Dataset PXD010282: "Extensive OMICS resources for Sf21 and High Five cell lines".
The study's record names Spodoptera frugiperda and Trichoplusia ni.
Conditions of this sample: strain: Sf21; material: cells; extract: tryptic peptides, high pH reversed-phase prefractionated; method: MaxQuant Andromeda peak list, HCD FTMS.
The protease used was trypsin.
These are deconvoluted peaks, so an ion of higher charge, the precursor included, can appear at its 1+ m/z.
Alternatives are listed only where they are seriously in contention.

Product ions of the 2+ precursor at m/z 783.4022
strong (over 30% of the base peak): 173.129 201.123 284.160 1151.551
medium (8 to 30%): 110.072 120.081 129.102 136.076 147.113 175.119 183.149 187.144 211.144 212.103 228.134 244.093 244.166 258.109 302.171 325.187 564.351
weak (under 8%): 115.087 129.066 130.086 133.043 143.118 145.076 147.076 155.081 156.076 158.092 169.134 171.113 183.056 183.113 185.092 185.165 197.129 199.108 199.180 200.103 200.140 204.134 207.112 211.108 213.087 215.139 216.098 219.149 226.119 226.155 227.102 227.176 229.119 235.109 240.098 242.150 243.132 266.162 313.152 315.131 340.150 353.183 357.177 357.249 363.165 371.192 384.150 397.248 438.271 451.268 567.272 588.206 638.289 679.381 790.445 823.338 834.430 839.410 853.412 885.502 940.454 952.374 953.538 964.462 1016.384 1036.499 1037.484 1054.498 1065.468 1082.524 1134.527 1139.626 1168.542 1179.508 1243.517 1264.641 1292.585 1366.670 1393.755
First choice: SITIPNTC(+57.02)DILYR
Confidence: secure, 99%
Matched intensity: 57%
Bond coverage: 10 of 12
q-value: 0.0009
Neutral mass: 1564.790 Da
Peak assignments:
- 133.04: immonium C(cam)
- 136.08: immonium Y
- 158.09: y1-NH3
- 173.13: a2
- 175.12: y1
- 183.11: b2-H2O
- 183.15: int IP-CO
- 187.14: int IT-CO
- 197.13: int IT-H2O
- 199.18: int IL-CO
- 201.12: b2
- 211.14: int IP
- 212.10: int PN
- 215.14: int IT
- 216.10: int NT
- 227.18: int IL
- 229.12: int DI
- 284.16: b3-H2O
- 302.17: b3
- 313.15: int PNT
- 325.19: int IPN
- 397.25: b4-H2O
- 451.27: y3
- 564.35: y4
- 567.27: y9-H2O 2+
- 588.21: int PNTC(+57.02)D
- 679.38: y5
- 839.41: y6
- 940.45: y7
- 1054.50: y8
- 1134.53: y9-NH3
- 1151.55: y9
- 1264.64: y10